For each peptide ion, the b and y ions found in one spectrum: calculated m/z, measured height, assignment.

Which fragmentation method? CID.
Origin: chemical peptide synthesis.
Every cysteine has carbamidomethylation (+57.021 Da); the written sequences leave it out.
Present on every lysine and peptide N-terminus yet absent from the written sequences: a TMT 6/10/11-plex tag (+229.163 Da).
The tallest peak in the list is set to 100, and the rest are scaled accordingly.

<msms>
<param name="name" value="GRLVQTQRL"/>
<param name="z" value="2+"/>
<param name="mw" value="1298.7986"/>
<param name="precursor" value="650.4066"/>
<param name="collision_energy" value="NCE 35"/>
<ions>
  <peak mz="416.262" intensity="6" assignment="y(3)"/>
  <peak mz="443.293" intensity="16" assignment="b(2)"/>
  <peak mz="506.809" intensity="16" assignment="b(7)^2"/>
  <peak mz="507.314" intensity="6" assignment="y(8)^2"/>
  <peak mz="517.309" intensity="6" assignment="y(4)"/>
  <peak mz="556.377" intensity="6" assignment="b(3)"/>
  <peak mz="584.859" intensity="100" assignment="b(8)^2"/>
  <peak mz="655.445" intensity="6" assignment="b(4)"/>
  <peak mz="744.436" intensity="16" assignment="y(6)"/>
  <peak mz="783.504" intensity="6" assignment="b(5)"/>
  <peak mz="857.520" intensity="29" assignment="y(7)"/>
  <peak mz="884.552" intensity="6" assignment="b(6)"/>
  <peak mz="1012.610" intensity="19" assignment="b(7)"/>
  <peak mz="1013.621" intensity="13" assignment="y(8)"/>
</ions>
</msms>

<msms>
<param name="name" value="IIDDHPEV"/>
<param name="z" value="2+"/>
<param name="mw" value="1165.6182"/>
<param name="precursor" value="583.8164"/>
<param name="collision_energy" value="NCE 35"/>
<ions>
  <peak mz="247.129" intensity="2" assignment="y(2)"/>
  <peak mz="343.254" intensity="3" assignment="b(1)"/>
  <peak mz="344.182" intensity="54" assignment="y(3)"/>
  <peak mz="412.693" intensity="16" assignment="y(7)^2"/>
  <peak mz="456.338" intensity="2" assignment="b(2)"/>
  <peak mz="460.756" intensity="6" assignment="b(6)^2"/>
  <peak mz="481.241" intensity="4" assignment="y(4)"/>
  <peak mz="525.277" intensity="78" assignment="b(7)^2"/>
  <peak mz="571.365" intensity="37" assignment="b(3)"/>
  <peak mz="596.267" intensity="16" assignment="y(5)"/>
  <peak mz="686.392" intensity="27" assignment="b(4)"/>
  <peak mz="823.451" intensity="100" assignment="b(5)"/>
  <peak mz="824.378" intensity="38" assignment="y(7)"/>
</ions>
</msms>

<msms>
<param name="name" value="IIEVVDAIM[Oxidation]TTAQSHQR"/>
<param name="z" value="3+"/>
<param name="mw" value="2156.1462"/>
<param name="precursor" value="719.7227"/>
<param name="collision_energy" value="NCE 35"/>
<ions>
  <peak mz="303.178" intensity="20" assignment="y(2)"/>
  <peak mz="343.254" intensity="7" assignment="b(1)"/>
  <peak mz="440.236" intensity="20" assignment="y(3)"/>
  <peak mz="456.338" intensity="13" assignment="b(2)"/>
  <peak mz="464.733" intensity="13" assignment="y(8)^2"/>
  <peak mz="527.268" intensity="53" assignment="y(4)"/>
  <peak mz="538.251" intensity="20" assignment="y(9)^2"/>
  <peak mz="585.381" intensity="27" assignment="b(3)"/>
  <peak mz="594.793" intensity="13" assignment="y(10)^2"/>
  <peak mz="630.312" intensity="27" assignment="y(11)^2"/>
  <peak mz="655.327" intensity="53" assignment="y(5)"/>
  <peak mz="684.449" intensity="80" assignment="b(4)"/>
  <peak mz="687.825" intensity="20" assignment="y(12)^2"/>
  <peak mz="726.364" intensity="40" assignment="y(6)"/>
  <peak mz="783.518" intensity="27" assignment="b(5)"/>
  <peak mz="827.412" intensity="47" assignment="y(7)"/>
  <peak mz="851.415" intensity="7" assignment="y(15)^2"/>
  <peak mz="898.545" intensity="60" assignment="b(6)"/>
  <peak mz="907.957" intensity="7" assignment="y(16)^2"/>
  <peak mz="927.995" intensity="13" assignment="b(15)^2"/>
  <peak mz="928.460" intensity="73" assignment="y(8)"/>
  <peak mz="969.582" intensity="100" assignment="b(7)"/>
  <peak mz="992.025" intensity="20" assignment="b(16)^2"/>
  <peak mz="1075.495" intensity="40" assignment="y(9)"/>
  <peak mz="1082.666" intensity="47" assignment="b(8)"/>
  <peak mz="1229.701" intensity="7" assignment="b(9)"/>
</ions>
</msms>

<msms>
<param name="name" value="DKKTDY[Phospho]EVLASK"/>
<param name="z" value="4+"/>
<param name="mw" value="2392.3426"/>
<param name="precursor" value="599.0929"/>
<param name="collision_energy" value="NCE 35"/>
<ions>
  <peak mz="345.197" intensity="5" assignment="b(1)"/>
  <peak mz="351.731" intensity="2" assignment="b(2)^2"/>
  <peak mz="353.909" intensity="3" assignment="b(3)^3"/>
  <peak mz="376.276" intensity="19" assignment="y(1)"/>
  <peak mz="387.592" intensity="4" assignment="b(4)^3"/>
  <peak mz="425.934" intensity="68" assignment="b(5)^3"/>
  <peak mz="463.308" intensity="46" assignment="y(2)"/>
  <peak mz="506.944" intensity="8" assignment="b(6)^3"/>
  <peak mz="530.360" intensity="3" assignment="b(3)^2"/>
  <peak mz="534.345" intensity="57" assignment="y(3)"/>
  <peak mz="549.958" intensity="53" assignment="b(7)^3"/>
  <peak mz="559.788" intensity="8" assignment="y(7)^2"/>
  <peak mz="564.639" intensity="3" assignment="y(10)^3"/>
  <peak mz="580.884" intensity="17" assignment="b(4)^2"/>
  <peak mz="582.981" intensity="73" assignment="b(8)^3"/>
  <peak mz="617.302" intensity="1" assignment="y(8)^2"/>
  <peak mz="620.676" intensity="100" assignment="b(9)^3"/>
  <peak mz="638.397" intensity="27" assignment="b(5)^2"/>
  <peak mz="644.355" intensity="59" assignment="b(10)^3"/>
  <peak mz="647.429" intensity="21" assignment="y(4)"/>
  <peak mz="667.826" intensity="15" assignment="y(9)^2"/>
  <peak mz="673.365" intensity="10" assignment="b(11)^3"/>
  <peak mz="683.725" intensity="6" assignment="y(11)^3"/>
  <peak mz="702.455" intensity="1" assignment="b(2)"/>
  <peak mz="746.497" intensity="17" assignment="y(5)"/>
  <peak mz="759.912" intensity="1" assignment="b(6)^2"/>
  <peak mz="824.434" intensity="14" assignment="b(7)^2"/>
  <peak mz="846.455" intensity="2" assignment="y(10)^2"/>
  <peak mz="873.968" intensity="18" assignment="b(8)^2"/>
  <peak mz="875.540" intensity="6" assignment="y(6)"/>
  <peak mz="930.510" intensity="9" assignment="b(9)^2"/>
  <peak mz="1118.570" intensity="7" assignment="y(7)"/>
</ions>
</msms>

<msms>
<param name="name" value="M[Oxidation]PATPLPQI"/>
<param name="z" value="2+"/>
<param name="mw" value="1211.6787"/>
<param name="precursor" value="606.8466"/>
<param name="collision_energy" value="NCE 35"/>
<ions>
  <peak mz="357.213" intensity="67" assignment="y(3)"/>
  <peak mz="377.206" intensity="3" assignment="b(1)"/>
  <peak mz="545.295" intensity="3" assignment="b(3)"/>
  <peak mz="567.350" intensity="20" assignment="y(5)"/>
  <peak mz="646.343" intensity="25" assignment="b(4)"/>
  <peak mz="668.398" intensity="3" assignment="y(6)"/>
  <peak mz="836.488" intensity="3" assignment="y(8)"/>
  <peak mz="856.480" intensity="100" assignment="b(6)"/>
</ions>
</msms>

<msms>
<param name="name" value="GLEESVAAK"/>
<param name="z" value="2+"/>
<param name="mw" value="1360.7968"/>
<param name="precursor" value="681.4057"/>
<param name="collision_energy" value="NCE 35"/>
<ions>
  <peak mz="287.192" intensity="26" assignment="b(1)"/>
  <peak mz="376.276" intensity="67" assignment="y(1)"/>
  <peak mz="400.276" intensity="32" assignment="b(2)"/>
  <peak mz="447.313" intensity="65" assignment="y(2)"/>
  <peak mz="518.350" intensity="100" assignment="y(3)"/>
  <peak mz="529.318" intensity="80" assignment="b(3)"/>
  <peak mz="617.418" intensity="38" assignment="y(4)"/>
  <peak mz="658.361" intensity="80" assignment="b(4)"/>
  <peak mz="704.450" intensity="80" assignment="y(5)"/>
  <peak mz="745.393" intensity="53" assignment="b(5)"/>
  <peak mz="833.493" intensity="67" assignment="y(6)"/>
  <peak mz="844.461" intensity="58" assignment="b(6)"/>
  <peak mz="915.498" intensity="65" assignment="b(7)"/>
  <peak mz="962.536" intensity="40" assignment="y(7)"/>
  <peak mz="986.536" intensity="44" assignment="b(8)"/>
  <peak mz="1075.620" intensity="13" assignment="y(8)"/>
</ions>
</msms>

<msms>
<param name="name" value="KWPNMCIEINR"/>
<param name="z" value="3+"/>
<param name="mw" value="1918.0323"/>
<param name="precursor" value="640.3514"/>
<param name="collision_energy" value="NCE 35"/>
<ions>
  <peak mz="294.218" intensity="12" assignment="b(1)^2"/>
  <peak mz="387.257" intensity="23" assignment="b(2)^2"/>
  <peak mz="402.246" intensity="19" assignment="y(3)"/>
  <peak mz="435.784" intensity="1" assignment="b(3)^2"/>
  <peak mz="492.805" intensity="39" assignment="b(4)^2"/>
  <peak mz="531.289" intensity="9" assignment="y(4)"/>
  <peak mz="558.325" intensity="17" assignment="b(5)^2"/>
  <peak mz="573.773" intensity="7" assignment="y(9)^2"/>
  <peak mz="587.428" intensity="15" assignment="b(1)"/>
  <peak mz="644.373" intensity="3" assignment="y(5)"/>
  <peak mz="666.813" intensity="3" assignment="y(10)^2"/>
  <peak mz="694.883" intensity="23" assignment="b(7)^2"/>
  <peak mz="759.404" intensity="100" assignment="b(8)^2"/>
  <peak mz="773.507" intensity="10" assignment="b(2)"/>
  <peak mz="804.403" intensity="13" assignment="y(6)"/>
  <peak mz="815.946" intensity="24" assignment="b(9)^2"/>
  <peak mz="872.968" intensity="24" assignment="b(10)^2"/>
  <peak mz="935.444" intensity="12" assignment="y(7)"/>
  <peak mz="984.603" intensity="1" assignment="b(4)"/>
  <peak mz="1049.487" intensity="5" assignment="y(8)"/>
  <peak mz="1146.539" intensity="19" assignment="y(9)"/>
  <peak mz="1332.619" intensity="3" assignment="y(10)"/>
</ions>
</msms>

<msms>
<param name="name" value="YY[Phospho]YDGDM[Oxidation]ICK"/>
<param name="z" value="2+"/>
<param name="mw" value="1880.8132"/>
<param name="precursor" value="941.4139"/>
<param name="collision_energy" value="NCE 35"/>
<ions>
  <peak mz="376.276" intensity="15" assignment="y(1)"/>
  <peak mz="393.234" intensity="7" assignment="b(1)"/>
  <peak mz="536.306" intensity="16" assignment="y(2)"/>
  <peak mz="636.263" intensity="7" assignment="b(2)"/>
  <peak mz="649.390" intensity="6" assignment="y(3)"/>
  <peak mz="796.426" intensity="33" assignment="y(4)"/>
  <peak mz="799.327" intensity="5" assignment="b(3)"/>
  <peak mz="911.453" intensity="23" assignment="y(5)"/>
  <peak mz="914.353" intensity="100" assignment="b(4)"/>
  <peak mz="968.474" intensity="47" assignment="y(6)"/>
  <peak mz="971.375" intensity="3" assignment="b(5)"/>
  <peak mz="1083.501" intensity="4" assignment="y(7)"/>
  <peak mz="1086.402" intensity="68" assignment="b(6)"/>
  <peak mz="1233.437" intensity="5" assignment="b(7)"/>
  <peak mz="1246.565" intensity="4" assignment="y(8)"/>
  <peak mz="1346.521" intensity="8" assignment="b(8)"/>
  <peak mz="1489.594" intensity="5" assignment="y(9)"/>
  <peak mz="1506.552" intensity="9" assignment="b(9)"/>
</ions>
</msms>

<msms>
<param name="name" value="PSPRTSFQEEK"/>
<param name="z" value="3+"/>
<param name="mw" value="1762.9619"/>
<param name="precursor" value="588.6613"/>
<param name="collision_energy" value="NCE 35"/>
<ions>
  <peak mz="334.208" intensity="10" assignment="b(4)^2"/>
  <peak mz="376.276" intensity="31" assignment="y(1)"/>
  <peak mz="384.732" intensity="3" assignment="b(5)^2"/>
  <peak mz="414.255" intensity="15" assignment="b(2)"/>
  <peak mz="428.248" intensity="5" assignment="b(6)^2"/>
  <peak mz="501.782" intensity="5" assignment="b(7)^2"/>
  <peak mz="505.318" intensity="38" assignment="y(2)"/>
  <peak mz="511.308" intensity="3" assignment="b(3)"/>
  <peak mz="565.811" intensity="23" assignment="b(8)^2"/>
  <peak mz="630.333" intensity="21" assignment="b(9)^2"/>
  <peak mz="634.361" intensity="33" assignment="y(3)"/>
  <peak mz="667.409" intensity="5" assignment="b(4)"/>
  <peak mz="675.864" intensity="15" assignment="y(9)^2"/>
  <peak mz="694.854" intensity="26" assignment="b(10)^2"/>
  <peak mz="719.380" intensity="10" assignment="y(10)^2"/>
  <peak mz="762.419" intensity="13" assignment="y(4)"/>
  <peak mz="768.457" intensity="100" assignment="b(5)"/>
  <peak mz="909.488" intensity="5" assignment="y(5)"/>
  <peak mz="996.520" intensity="5" assignment="y(6)"/>
  <peak mz="1002.557" intensity="3" assignment="b(7)"/>
  <peak mz="1097.568" intensity="5" assignment="y(7)"/>
</ions>
</msms>

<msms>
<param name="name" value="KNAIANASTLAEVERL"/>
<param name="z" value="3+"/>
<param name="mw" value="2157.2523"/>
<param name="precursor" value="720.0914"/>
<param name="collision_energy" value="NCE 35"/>
<ions>
  <peak mz="288.203" intensity="7" assignment="y(2)"/>
  <peak mz="294.218" intensity="5" assignment="b(1)^2"/>
  <peak mz="351.239" intensity="18" assignment="b(2)^2"/>
  <peak mz="358.701" intensity="4" assignment="y(6)^2"/>
  <peak mz="386.758" intensity="58" assignment="b(3)^2"/>
  <peak mz="415.243" intensity="2" assignment="y(7)^2"/>
  <peak mz="417.246" intensity="4" assignment="y(3)"/>
  <peak mz="443.300" intensity="51" assignment="b(4)^2"/>
  <peak mz="478.818" intensity="49" assignment="b(5)^2"/>
  <peak mz="509.282" intensity="2" assignment="y(9)^2"/>
  <peak mz="516.314" intensity="33" assignment="y(4)"/>
  <peak mz="535.840" intensity="100" assignment="b(6)^2"/>
  <peak mz="544.801" intensity="4" assignment="y(10)^2"/>
  <peak mz="571.358" intensity="91" assignment="b(7)^2"/>
  <peak mz="587.428" intensity="11" assignment="b(1)"/>
  <peak mz="614.874" intensity="55" assignment="b(8)^2"/>
  <peak mz="637.341" intensity="7" assignment="y(12)^2"/>
  <peak mz="645.357" intensity="27" assignment="y(5)"/>
  <peak mz="665.398" intensity="44" assignment="b(9)^2"/>
  <peak mz="693.883" intensity="7" assignment="y(13)^2"/>
  <peak mz="701.471" intensity="20" assignment="b(2)"/>
  <peak mz="721.940" intensity="4" assignment="b(10)^2"/>
  <peak mz="729.402" intensity="2" assignment="y(14)^2"/>
  <peak mz="757.459" intensity="27" assignment="b(11)^2"/>
  <peak mz="772.508" intensity="7" assignment="b(3)"/>
  <peak mz="821.980" intensity="51" assignment="b(12)^2"/>
  <peak mz="829.478" intensity="27" assignment="y(7)"/>
  <peak mz="871.514" intensity="13" assignment="b(13)^2"/>
  <peak mz="885.592" intensity="9" assignment="b(4)"/>
  <peak mz="930.525" intensity="20" assignment="y(8)"/>
  <peak mz="936.036" intensity="13" assignment="b(14)^2"/>
  <peak mz="956.629" intensity="11" assignment="b(5)"/>
  <peak mz="1017.557" intensity="35" assignment="y(9)"/>
  <peak mz="1070.672" intensity="4" assignment="b(6)"/>
  <peak mz="1088.595" intensity="16" assignment="y(10)"/>
  <peak mz="1141.709" intensity="2" assignment="b(7)"/>
  <peak mz="1202.638" intensity="15" assignment="y(11)"/>
  <peak mz="1273.675" intensity="24" assignment="y(12)"/>
  <peak mz="1386.759" intensity="4" assignment="y(13)"/>
  <peak mz="1457.796" intensity="4" assignment="y(14)"/>
  <peak mz="1571.839" intensity="2" assignment="y(15)"/>
</ions>
</msms>

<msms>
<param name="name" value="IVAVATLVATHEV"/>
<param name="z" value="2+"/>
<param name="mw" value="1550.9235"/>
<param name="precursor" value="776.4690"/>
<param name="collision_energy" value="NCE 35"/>
<ions>
  <peak mz="343.254" intensity="4" assignment="b(1)"/>
  <peak mz="384.188" intensity="11" assignment="y(3)"/>
  <peak mz="442.323" intensity="3" assignment="b(2)"/>
  <peak mz="485.235" intensity="6" assignment="y(4)"/>
  <peak mz="513.360" intensity="5" assignment="b(3)"/>
  <peak mz="556.273" intensity="6" assignment="y(5)"/>
  <peak mz="612.428" intensity="7" assignment="b(4)"/>
  <peak mz="653.408" intensity="13" assignment="b(11)^2"/>
  <peak mz="655.341" intensity="3" assignment="y(6)"/>
  <peak mz="683.465" intensity="7" assignment="b(5)"/>
  <peak mz="717.930" intensity="100" assignment="b(12)^2"/>
  <peak mz="784.513" intensity="6" assignment="b(6)"/>
  <peak mz="869.473" intensity="2" assignment="y(8)"/>
  <peak mz="897.597" intensity="11" assignment="b(7)"/>
  <peak mz="940.510" intensity="2" assignment="y(9)"/>
  <peak mz="996.665" intensity="22" assignment="b(8)"/>
  <peak mz="1039.578" intensity="2" assignment="y(10)"/>
  <peak mz="1067.703" intensity="16" assignment="b(9)"/>
  <peak mz="1110.615" intensity="2" assignment="y(11)"/>
  <peak mz="1168.750" intensity="10" assignment="b(10)"/>
  <peak mz="1209.684" intensity="4" assignment="y(12)"/>
</ions>
</msms>

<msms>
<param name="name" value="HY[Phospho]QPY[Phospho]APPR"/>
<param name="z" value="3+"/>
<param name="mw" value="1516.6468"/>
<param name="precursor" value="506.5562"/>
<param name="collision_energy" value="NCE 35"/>
<ions>
  <peak mz="175.119" intensity="3" assignment="y(1)"/>
  <peak mz="272.172" intensity="1" assignment="y(2)"/>
  <peak mz="305.633" intensity="1" assignment="b(2)^2"/>
  <peak mz="367.229" intensity="5" assignment="b(1)"/>
  <peak mz="369.224" intensity="27" assignment="y(3)"/>
  <peak mz="390.676" intensity="100" assignment="y(6)^2"/>
  <peak mz="418.189" intensity="3" assignment="b(4)^2"/>
  <peak mz="440.262" intensity="12" assignment="y(4)"/>
  <peak mz="454.705" intensity="2" assignment="y(7)^2"/>
  <peak mz="539.704" intensity="17" assignment="b(5)^2"/>
  <peak mz="575.222" intensity="6" assignment="b(6)^2"/>
  <peak mz="576.220" intensity="4" assignment="y(8)^2"/>
  <peak mz="610.259" intensity="5" assignment="b(2)"/>
  <peak mz="623.748" intensity="2" assignment="b(7)^2"/>
  <peak mz="672.275" intensity="1" assignment="b(8)^2"/>
  <peak mz="683.291" intensity="3" assignment="y(5)"/>
  <peak mz="738.317" intensity="48" assignment="b(3)"/>
  <peak mz="780.344" intensity="14" assignment="y(6)"/>
</ions>
</msms>